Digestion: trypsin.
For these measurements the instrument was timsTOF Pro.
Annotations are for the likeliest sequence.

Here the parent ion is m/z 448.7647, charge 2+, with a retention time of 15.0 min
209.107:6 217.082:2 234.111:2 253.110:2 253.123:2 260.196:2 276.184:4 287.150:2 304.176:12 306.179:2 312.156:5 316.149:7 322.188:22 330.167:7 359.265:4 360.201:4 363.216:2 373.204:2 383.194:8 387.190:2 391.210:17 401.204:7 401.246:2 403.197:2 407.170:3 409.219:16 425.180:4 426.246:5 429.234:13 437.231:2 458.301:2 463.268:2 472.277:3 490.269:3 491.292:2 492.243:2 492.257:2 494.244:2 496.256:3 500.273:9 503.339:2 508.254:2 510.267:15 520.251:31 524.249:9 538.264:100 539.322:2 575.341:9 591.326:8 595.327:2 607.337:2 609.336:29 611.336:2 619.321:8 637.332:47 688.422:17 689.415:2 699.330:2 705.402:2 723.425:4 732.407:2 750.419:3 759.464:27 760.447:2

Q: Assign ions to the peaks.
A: {"b2": 209.107, "internal SE": 217.082, "y2": 260.196, "b3-H2O": 304.176, "internal ISE-H2O": 312.156, "internal SEV": 316.149, "b3": 322.188, "internal ISE": 330.167, "y3": 359.265, "b4-H2O": 391.210, "internal AISE": 401.204, "b4": 409.219, "internal ISEV": 429.234, "a5": 510.267, "b5-H2O": 520.251, "b5": 538.264, "y5": 575.341, "a6": 609.336, "b6-H2O": 619.321, "b6": 637.332, "y6": 688.422, "b7-H2O": 732.407, "b7": 750.419, "y7": 759.464}

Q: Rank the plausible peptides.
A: HAISEVIK
Estimated probability: 99%
Lower-ranked matches: none close

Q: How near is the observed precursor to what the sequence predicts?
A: Theory gives m/z 448.7636; the error is then +2.4 ppm.

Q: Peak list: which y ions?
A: y2, y3, y5, y6 and y7.

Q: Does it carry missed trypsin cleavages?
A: Missed cleavages: none.